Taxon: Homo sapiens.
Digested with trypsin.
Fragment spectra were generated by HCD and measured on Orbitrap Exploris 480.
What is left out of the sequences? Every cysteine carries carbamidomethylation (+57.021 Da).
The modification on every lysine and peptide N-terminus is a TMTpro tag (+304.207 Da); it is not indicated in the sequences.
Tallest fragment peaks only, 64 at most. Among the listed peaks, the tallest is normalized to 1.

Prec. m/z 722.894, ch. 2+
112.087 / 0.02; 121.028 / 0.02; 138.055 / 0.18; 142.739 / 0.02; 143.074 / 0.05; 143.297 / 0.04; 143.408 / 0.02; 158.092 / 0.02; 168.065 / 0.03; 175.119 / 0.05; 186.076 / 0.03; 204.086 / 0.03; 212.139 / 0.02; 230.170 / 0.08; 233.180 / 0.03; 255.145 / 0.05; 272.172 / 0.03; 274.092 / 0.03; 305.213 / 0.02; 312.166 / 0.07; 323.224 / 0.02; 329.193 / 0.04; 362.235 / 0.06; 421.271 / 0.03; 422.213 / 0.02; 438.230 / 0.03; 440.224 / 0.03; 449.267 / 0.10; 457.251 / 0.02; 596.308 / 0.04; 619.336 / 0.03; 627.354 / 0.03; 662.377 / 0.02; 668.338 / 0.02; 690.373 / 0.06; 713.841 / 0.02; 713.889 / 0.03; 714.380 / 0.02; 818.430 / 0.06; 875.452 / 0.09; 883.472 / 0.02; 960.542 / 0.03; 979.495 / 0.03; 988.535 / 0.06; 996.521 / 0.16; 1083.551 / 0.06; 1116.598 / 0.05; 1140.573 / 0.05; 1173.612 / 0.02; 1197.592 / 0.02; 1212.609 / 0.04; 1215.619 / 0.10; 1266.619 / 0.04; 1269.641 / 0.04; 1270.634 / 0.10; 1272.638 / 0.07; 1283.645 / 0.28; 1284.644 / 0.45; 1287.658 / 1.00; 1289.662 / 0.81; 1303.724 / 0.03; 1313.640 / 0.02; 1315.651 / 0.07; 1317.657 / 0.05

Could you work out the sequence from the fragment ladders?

The neutral mass of the precursor (m/z 722.894, 2+) is 1443.773 Da.

y series (read from the C-terminus; start 19.018, water plus a proton):
y1 175.119: +156.101 = R
y2 272.172: +97.053 = P
y3 329.193: +57.021 = G
y4 457.251: +128.058 = Q
y6 627.354: +170.103 = a gap that could be A + V, or G + L/I
y? 883.472: +256.118 = possibly Q + Q
y? 996.521: +113.049 = P(+15.99)
y? 1083.551: +87.030 = S
Delta (MH+ - last y): 361.23 = G with the terminal +304.21

The b ladder begins at 1.007 (a proton) and is read from the N-terminus:
b1 362.235: +361.228 = G with the terminal +304.21
b2 449.267: +87.032 = S
b? 619.336: +170.069 = a gap, not read here
b? 690.373: +71.037 = A
b? 818.430: +128.057 = Q
b? 875.452: +57.022 = G
b? 988.535: +113.083 = L/I
b? 1116.598: +128.063 = Q
b? 1173.612: +57.014 = G
From the final b ion to the whole peptide (MH+ minus water): 253.16 = a gap that could be P + R

From b 619.336, y 883.472 and the neutral mass: 57.02 = G

Spectrum assigned to GSP(ox)GAQGLQGPR (calc. 1443.775 Da). The ladders do not distinguish L from I.

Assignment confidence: 90%
Fragment matches: [(175.119, "y1+"), (272.172, "y2+"), (329.193, "y3+"), (457.251, "y4+"), (627.354, "y6+"), (883.472, "y9+"), (996.521, "y10+"), (1083.551, "y11+"), (362.235, "b1+"), (449.267, "b2+"), (619.336, "b4+"), (690.373, "b5+"), (818.430, "b6+"), (875.452, "b7+"), (988.535, "b8+"), (1116.598, "b9+"), (1173.612, "b10+"), (158.092, "y1-NH3+"), (255.145, "y2-NH3+"), (312.166, "y3-NH3+"), (440.224, "y4-NH3+"), (979.495, "y10-NH3+"), (421.271, "a2+"), (662.377, "a5+"), (960.542, "a8+"), (713.889, "precursor-H2O++"), (714.380, "precursor-NH3++"), (112.087, "immonium R-NH3"), (305.213, "cleaved tag")]